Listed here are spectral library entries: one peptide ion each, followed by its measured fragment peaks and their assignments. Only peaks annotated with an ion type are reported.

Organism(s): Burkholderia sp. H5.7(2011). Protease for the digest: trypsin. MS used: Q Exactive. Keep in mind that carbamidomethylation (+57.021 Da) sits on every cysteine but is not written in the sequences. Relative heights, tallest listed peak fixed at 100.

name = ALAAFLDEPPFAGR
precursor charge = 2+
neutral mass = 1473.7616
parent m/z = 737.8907
m/z | height | annotation
102.0555 | 3 | immonium E
120.0811 | 24 | immonium F
129.0667 | 2 | int(AG)
143.0818 | 3 | int(AA)
157.1337 | 27 | a2
175.1194 | 15 | y1
185.1288 | 47 | b2
191.1197 | 2 | int(AF-CO)
219.1137 | 7 | int(AF)
232.1417 | 7 | y2
245.1296 | 2 | int(PF)
256.1660 | 48 | b3
290.1497 | 14 | int(AAF)
299.2096 | 8 | a4
303.1778 | 2 | y3
327.2032 | 17 | b4
332.1983 | 4 | int(AFL)
376.1884 | 2 | int(FLD)
403.2328 | 10 | int(LAAF)
446.2770 | 5 | a5
474.2719 | 15 | b5
547.2993 | 7 | y5
644.3527 | 100 | y6
755.3854 | 6 | y7-H2O
773.3973 | 34 | y7
831.4319 | 7 | b8
888.4224 | 50 | y8
983.4894 | 2 | y9-H2O
1001.5057 | 48 | y9
1148.5769 | 40 | y10
1219.6102 | 13 | y11
1290.6536 | 10 | y12
END
ID confidence: 99%

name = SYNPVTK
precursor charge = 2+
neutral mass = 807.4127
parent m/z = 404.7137
m/z | height | annotation
60.0451 | 11 | a1
70.0658 | 13 | immonium P
72.0813 | 18 | immonium V
74.0606 | 7 | immonium T
84.0812 | 22 | immonium K-NH3
87.0558 | 13 | immonium N
129.1024 | 19 | y1-H2O
130.0865 | 8 | y1-NH3
136.0755 | 20 | immonium Y
147.1127 | 12 | y1
169.1329 | 2 | int(PV-CO)
197.1288 | 4 | int(PV)
212.1032 | 5 | int(NP)
223.1074 | 100 | a2
230.1504 | 2 | y2-H2O
248.1606 | 16 | y2
251.1021 | 8 | b2
278.1132 | 2 | int(YN)
298.1759 | 4 | int(PVT)
311.1708 | 7 | int(NPV)
347.2321 | 3 | y3
412.2184 | 2 | int(NPVT)
444.2810 | 25 | y4
540.3103 | 2 | y5-H2O
541.2979 | 6 | y5-NH3
558.3235 | 26 | y5
721.3828 | 2 | y6
END
ID confidence: 99%

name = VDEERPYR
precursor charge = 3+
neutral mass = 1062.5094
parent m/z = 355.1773
m/z | height | annotation
84.0451 | 2 | immonium E-H2O
102.0551 | 2 | immonium E
112.0871 | 2 | immonium R-NH3
136.0760 | 13 | immonium Y
158.0918 | 2 | y1-NH3
175.1186 | 23 | y1
187.1079 | 3 | a2
215.1028 | 2 | b2
217.0819 | 5 | int(DE-CO)
245.0764 | 6 | int(DE)
296.1722 | 8 | y4++
360.6927 | 19 | y5++
416.2093 | 8 | y6-H2O++
425.2138 | 31 | y6++
435.2357 | 12 | y3
474.2189 | 7 | y7-NH3++
482.7274 | 100 | y7++
574.3099 | 5 | y4-NH3
703.3462 | 5 | y5-NH3
END
ID confidence: 99%

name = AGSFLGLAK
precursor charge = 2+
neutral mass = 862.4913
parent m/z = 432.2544
m/z | height | annotation
60.0452 | 11 | immonium S
84.0815 | 16 | immonium K-NH3
86.0971 | 100 | immonium L/I
101.0715 | 20 | a2
117.0662 | 1 | int(GS-CO)
120.0812 | 43 | immonium F
129.0661 | 26 | b2
129.1025 | 19 | y1-H2O
130.0866 | 9 | y1-NH3
143.1187 | 5 | int(LG-CO)
145.0607 | 3 | int(GS)
147.1130 | 18 | y1
171.1130 | 3 | int(LG)
188.1033 | 3 | a3
198.0867 | 3 | b3-H2O
200.1391 | 5 | y2-H2O
201.1234 | 4 | y2-NH3
207.1130 | 21 | int(SF-CO)
216.0982 | 7 | b3
217.0977 | 3 | int(SF-H2O)
218.1502 | 19 | y2
233.1646 | 4 | int(FL-CO)
235.1086 | 6 | int(SF)
261.1593 | 2 | int(FL)
284.1961 | 4 | int(LGL)
318.1791 | 3 | int(FLG)
324.7068 | 1 | y6++
331.2347 | 6 | y3
345.1564 | 2 | b4-H2O
355.2358 | 1 | int(LGLA)
359.2184 | 7 | y7-H2O++
387.7297 | 13 | y8-H2O++
388.2572 | 39 | y4
405.2134 | 4 | int(GSFL)
423.2466 | 3 | parent-H2O++
501.3401 | 39 | y5
648.4081 | 18 | y6
735.4407 | 15 | y7
792.4632 | 14 | y8
END
ID confidence: 99%

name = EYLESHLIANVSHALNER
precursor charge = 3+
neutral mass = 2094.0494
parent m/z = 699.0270
m/z | height | annotation
175.1192 | 37 | y1
265.1186 | 100 | a2
275.1031 | 13 | b2-H2O
293.1135 | 49 | b2
299.1722 | 4 | int(IAN)
336.1322 | 6 | int(ESH-H2O)
338.1830 | 21 | int(SHL)
354.1412 | 10 | int(ESH)
370.1966 | 23 | y6++
388.1878 | 10 | b3-H2O
406.1985 | 5 | b3
413.7127 | 9 | y7++
418.2027 | 17 | y3
467.2272 | 17 | int(LESH)
531.2913 | 30 | y4
555.7866 | 4 | y10++
602.3265 | 89 | y5
612.3280 | 9 | y11++
612.8285 | 11 | y11++ 13C
613.3326 | 17 | y11++ 13C2
668.8719 | 5 | y12++
737.3980 | 9 | y13++
737.8976 | 13 | y13++ 13C
739.3854 | 49 | y6
826.4204 | 50 | y7
854.4078 | 4 | b7-H2O
872.4155 | 9 | b7
925.4788 | 9 | y8
1039.5310 | 24 | y9
1040.5326 | 30 | y9 13C
1110.5698 | 14 | y10
1153.5603 | 9 | b10-NH3
1223.6388 | 12 | y11
END
ID confidence: 99%